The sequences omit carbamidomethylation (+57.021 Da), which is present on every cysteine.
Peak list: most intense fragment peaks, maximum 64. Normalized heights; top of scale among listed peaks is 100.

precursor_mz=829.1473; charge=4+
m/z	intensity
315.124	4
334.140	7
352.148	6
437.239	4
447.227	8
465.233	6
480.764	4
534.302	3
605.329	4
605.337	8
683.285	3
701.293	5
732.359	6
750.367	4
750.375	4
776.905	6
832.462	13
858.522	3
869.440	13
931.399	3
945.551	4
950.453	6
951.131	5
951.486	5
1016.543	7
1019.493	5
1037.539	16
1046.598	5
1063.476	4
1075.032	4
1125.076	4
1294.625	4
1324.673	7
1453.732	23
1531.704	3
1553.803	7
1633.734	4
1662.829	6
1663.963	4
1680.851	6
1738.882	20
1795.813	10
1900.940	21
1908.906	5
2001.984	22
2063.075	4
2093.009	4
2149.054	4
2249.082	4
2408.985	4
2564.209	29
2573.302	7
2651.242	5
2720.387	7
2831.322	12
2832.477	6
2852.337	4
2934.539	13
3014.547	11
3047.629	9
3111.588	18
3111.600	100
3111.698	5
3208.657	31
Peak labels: 534.302 y5; 605.337 y6; 832.462 y8; 945.551 y9; 1046.598 y10; 1324.673 y12; 1453.732 y13; 776.905 y14++; 1680.851 y15; 869.440 y16++; 1900.940 y17; 2001.984 y18; 2149.054 y19; 1075.032 y19++; 2564.209 y23; 2651.242 y24; 950.453 y26+++; 352.148 b3; 465.233 b4; 750.367 b7; 1633.734 b15; 1662.829 y15-H2O; 2831.322 y26-H2O; 334.140 b3-H2O; 447.227 b4-H2O; 732.359 b7-H2O; 437.239 a4
Suggested sequence: YSTLPTSPCGTFTYGQVEDYTINIASSGKR
Assignment confidence: secure
Close rivals: n/a
Formula: C145H221N37O50S; Calculated monoisotopic mass: 3312.5609 Da; Precursor mass error: -0.2 ppm; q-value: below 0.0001; Order not fixed by the main ion series: Y1-T3, P5-T6, P8-T11, D19-Y20, N23-I24, S26-R30

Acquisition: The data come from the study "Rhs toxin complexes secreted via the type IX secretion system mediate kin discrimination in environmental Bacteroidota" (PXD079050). The sample was taken from Chryseobacterium nematophagum. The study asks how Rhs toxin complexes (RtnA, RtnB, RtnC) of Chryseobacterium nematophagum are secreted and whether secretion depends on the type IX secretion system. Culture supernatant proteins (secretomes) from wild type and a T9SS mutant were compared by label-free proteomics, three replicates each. Recorded for this sample: material: culture supernatant (secreted proteins); genotype: wild type; time: overnight culture; extract: TCA precipitation. Digest: trypsin. Instrument: timsTOF HT.